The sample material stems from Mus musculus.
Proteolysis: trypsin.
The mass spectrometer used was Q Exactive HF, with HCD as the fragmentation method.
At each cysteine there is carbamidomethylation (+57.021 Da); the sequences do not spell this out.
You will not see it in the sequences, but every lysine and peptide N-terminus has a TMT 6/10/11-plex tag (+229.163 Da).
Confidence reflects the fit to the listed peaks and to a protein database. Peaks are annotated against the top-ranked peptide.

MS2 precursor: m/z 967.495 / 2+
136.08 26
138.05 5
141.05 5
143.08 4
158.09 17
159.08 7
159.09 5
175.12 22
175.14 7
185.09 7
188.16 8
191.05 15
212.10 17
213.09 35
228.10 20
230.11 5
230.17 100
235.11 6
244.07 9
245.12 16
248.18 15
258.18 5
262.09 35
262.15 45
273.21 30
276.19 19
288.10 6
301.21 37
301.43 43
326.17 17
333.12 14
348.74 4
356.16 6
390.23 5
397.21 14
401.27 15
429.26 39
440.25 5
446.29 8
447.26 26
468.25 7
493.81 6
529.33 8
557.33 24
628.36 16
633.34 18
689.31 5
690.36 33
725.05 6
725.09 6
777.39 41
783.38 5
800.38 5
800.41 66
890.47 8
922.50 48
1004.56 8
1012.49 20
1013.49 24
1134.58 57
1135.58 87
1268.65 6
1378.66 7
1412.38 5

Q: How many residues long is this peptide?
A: A total of 16 residues.

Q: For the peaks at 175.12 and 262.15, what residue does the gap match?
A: Observed 87.03, residue mass 87.03, matched to serine (S).

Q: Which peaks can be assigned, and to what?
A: 175.12 y1; 262.15 y2; 922.50 y8; 1134.58 y10; 301.21 b1; 429.26 b2; 557.33 b3; 628.36 b4; 800.41 b6; 1012.49 b8; 158.09 y1-NH3; 245.12 y2-NH3; 783.38 b6-NH3; 273.21 a1; 401.27 a2; 529.33 a3; 326.17 internal PDL; 397.21 internal PDLA; 468.25 internal PDLAA; 136.08 Imm-Y; 230.17 cleaved tag; 1013.49 b8 iso1

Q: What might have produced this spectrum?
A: AQQAGDPDLAAYLESR (almost certain)